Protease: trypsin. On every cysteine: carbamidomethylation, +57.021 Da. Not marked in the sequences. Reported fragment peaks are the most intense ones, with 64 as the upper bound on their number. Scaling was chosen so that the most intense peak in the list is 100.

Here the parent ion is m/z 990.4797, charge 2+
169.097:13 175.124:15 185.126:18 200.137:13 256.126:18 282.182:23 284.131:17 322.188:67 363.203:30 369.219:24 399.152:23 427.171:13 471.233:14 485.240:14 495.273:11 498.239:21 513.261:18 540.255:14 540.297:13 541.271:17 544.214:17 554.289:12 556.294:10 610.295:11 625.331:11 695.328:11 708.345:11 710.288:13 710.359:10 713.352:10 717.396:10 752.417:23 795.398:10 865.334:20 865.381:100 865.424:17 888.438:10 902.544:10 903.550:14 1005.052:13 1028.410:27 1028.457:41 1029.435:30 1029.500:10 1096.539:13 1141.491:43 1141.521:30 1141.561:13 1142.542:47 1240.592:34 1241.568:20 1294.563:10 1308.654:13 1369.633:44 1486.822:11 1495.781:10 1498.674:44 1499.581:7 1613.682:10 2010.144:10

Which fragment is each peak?
256.13 internal SPA, 322.19 y2, 865.38 y7, 1028.46 y8, 1141.52 y9, 1240.59 y10, 1369.63 y11, 1498.67 y12

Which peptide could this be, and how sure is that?
LSPAIEEVLYPAMEDFR
Chance of being right: 99%

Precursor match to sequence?
Since the calculated m/z is 990.4928, the error works out to -13.2 ppm.